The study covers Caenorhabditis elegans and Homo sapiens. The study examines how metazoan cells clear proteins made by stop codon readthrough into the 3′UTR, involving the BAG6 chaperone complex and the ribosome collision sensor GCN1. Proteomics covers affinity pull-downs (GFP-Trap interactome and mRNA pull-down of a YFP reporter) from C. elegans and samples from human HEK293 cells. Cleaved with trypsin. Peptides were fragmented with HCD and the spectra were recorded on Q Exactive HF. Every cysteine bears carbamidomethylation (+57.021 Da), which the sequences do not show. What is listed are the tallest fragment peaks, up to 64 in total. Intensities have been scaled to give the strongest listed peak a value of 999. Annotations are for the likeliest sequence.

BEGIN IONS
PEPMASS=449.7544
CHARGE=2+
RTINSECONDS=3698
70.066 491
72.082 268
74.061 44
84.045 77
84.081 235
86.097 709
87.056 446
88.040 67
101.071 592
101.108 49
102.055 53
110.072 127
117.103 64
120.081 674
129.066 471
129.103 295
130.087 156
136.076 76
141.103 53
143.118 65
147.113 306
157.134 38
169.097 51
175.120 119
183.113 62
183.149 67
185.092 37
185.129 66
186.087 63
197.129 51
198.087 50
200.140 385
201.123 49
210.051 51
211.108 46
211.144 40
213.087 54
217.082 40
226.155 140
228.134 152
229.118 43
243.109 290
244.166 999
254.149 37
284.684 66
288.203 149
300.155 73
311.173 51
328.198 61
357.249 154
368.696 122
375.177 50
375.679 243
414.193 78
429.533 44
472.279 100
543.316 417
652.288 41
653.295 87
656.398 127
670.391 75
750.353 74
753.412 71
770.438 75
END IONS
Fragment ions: y1 +K (147.113); y2 +P (244.166); y3 +L (357.249); y4 +D (472.279); y5 +A (543.316); y6 +I (656.398); y7 +N (770.438); b2 +GA (129.066); b3 +N (243.109); y1-H2O (129.103); y1-NH3 (130.087); y2-H2O (226.155); y7-NH3 (753.412); a2 (101.071); internal-IA-CO (157.134); internal-LP-CO (183.149); internal-IA (185.129); internal-AN (186.087); internal-NI-CO (200.140); internal-DL-CO (201.123); internal-LP (211.144); internal-NI (228.134); internal-DL (229.118); internal-IAD (300.155); immonium P (70.066); immonium K-NH3 (84.081); immonium L/I (86.097); immonium N (87.056); immonium D (88.040); immonium K (101.108)
First choice: GANIADLPK
Probability correct: 0.99
Modifications: none; Calculated monoisotopic mass: 897.4920 Da; Mass error: +2.5 ppm; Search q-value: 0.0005; Protein match: GRounDhog (Hedgehog-like family) (grd-14, O02153); Protein's organism: Caenorhabditis elegans; Residues whose order the peaks leave open: G1-A2